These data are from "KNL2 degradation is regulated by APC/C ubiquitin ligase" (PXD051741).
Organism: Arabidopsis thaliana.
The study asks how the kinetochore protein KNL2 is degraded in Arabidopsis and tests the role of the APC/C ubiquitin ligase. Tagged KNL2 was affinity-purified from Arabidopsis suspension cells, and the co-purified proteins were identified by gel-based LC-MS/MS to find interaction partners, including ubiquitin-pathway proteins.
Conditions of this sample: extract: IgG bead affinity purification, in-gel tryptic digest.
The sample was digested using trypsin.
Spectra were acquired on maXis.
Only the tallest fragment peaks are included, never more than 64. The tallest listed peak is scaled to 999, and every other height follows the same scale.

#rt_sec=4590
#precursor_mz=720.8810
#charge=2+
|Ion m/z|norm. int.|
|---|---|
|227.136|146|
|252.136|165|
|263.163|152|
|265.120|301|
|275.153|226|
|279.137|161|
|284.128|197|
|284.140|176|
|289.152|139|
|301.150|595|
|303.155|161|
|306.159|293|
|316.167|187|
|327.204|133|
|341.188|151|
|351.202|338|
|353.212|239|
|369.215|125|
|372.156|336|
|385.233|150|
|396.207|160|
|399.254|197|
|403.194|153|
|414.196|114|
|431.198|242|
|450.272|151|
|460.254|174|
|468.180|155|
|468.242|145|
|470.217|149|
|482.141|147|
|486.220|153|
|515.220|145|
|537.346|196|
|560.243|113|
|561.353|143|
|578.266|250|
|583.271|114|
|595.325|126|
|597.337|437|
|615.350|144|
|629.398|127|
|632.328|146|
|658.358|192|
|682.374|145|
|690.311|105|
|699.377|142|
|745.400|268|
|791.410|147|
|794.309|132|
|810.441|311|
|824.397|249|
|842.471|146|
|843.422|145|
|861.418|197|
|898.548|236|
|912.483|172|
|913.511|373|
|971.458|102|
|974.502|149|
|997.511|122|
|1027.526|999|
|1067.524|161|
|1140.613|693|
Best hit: SNVIDAMLFVFGK
Probability correct: 99%
Mods: none
Elemental formula: C67H105N15O18S
Calculated mass: 1439.7483 Da
Intensity explained: 30%
Cleavages seen: 5 of 12
Stretches of unproven order: S1-V3, D5-L8, F11-K13
What each peak is: y9 at 1027.53, y10 at 1140.61, b3 at 301.15, y5 at 597.34, y3 at 351.20, int(IDAM) at 431.20, b3-NH3 at 284.13, int(AML) at 316.17, y4 at 450.27, int(NVI) at 327.20, b6-NH3 at 583.27